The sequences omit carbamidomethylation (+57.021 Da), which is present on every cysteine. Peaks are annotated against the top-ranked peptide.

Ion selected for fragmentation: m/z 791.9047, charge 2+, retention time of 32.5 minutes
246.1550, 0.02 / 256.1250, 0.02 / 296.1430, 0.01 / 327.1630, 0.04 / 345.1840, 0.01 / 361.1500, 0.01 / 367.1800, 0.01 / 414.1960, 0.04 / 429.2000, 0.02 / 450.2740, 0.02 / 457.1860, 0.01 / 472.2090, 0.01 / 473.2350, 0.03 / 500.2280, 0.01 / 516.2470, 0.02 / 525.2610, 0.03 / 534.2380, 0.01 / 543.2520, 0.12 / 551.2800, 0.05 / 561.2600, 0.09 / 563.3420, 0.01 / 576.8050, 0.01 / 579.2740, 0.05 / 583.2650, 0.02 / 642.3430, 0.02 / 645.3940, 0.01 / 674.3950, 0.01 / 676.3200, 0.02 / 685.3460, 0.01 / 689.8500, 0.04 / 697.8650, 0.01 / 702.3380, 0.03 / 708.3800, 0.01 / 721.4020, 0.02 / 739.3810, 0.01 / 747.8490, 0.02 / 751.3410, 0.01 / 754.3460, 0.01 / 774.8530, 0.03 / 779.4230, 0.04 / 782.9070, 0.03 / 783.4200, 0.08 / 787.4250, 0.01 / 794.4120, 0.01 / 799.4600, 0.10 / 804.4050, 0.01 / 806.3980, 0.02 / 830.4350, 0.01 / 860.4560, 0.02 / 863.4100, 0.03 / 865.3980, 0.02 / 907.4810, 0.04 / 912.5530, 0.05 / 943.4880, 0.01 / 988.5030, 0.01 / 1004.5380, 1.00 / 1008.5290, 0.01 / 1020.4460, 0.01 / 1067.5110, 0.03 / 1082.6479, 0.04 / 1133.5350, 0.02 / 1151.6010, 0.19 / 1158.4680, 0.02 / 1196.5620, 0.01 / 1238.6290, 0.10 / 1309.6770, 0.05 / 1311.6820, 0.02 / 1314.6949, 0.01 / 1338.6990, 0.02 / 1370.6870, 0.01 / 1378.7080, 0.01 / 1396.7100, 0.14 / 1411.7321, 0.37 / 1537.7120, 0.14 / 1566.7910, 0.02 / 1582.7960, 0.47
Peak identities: y4 450.2740, y5 563.3420, y7 779.4230, y8 907.4810, y9 1004.5380, y10 1151.6010, y11 1238.6290, y12 1309.6770, y13 1396.7100, b6 579.2740, b7 676.3200, b10 1020.4460, b11 1133.5350, y6-H2O 674.3950, y13-H2O 1378.7080, y13-H2O²⁺ 689.8500, y14-H2O²⁺ 739.3810, b3-H2O 256.1250, b4-H2O 327.1630, b5-H2O 414.1960, b6-H2O 561.2600, a6 551.2800, parent-H2O²⁺ 782.9070, parent 1582.7960, PQSEIF internal 702.3380
Suggested sequence: SVSASFPQSEIFGVK
Match confidence: 99%
Calculated monoisotopic mass: 1581.8039 Da | Protein's organism: Periconia digitata | Cleavage: one end was not made by the enzyme

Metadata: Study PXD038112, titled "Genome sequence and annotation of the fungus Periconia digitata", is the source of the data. The sample analysed here came from Periconia digitata. Conditions of this sample: strain: Y3 (CNCM I-4278); material: mycelium. enzyme=trypsin. Acquisition was done on timsTOF Pro.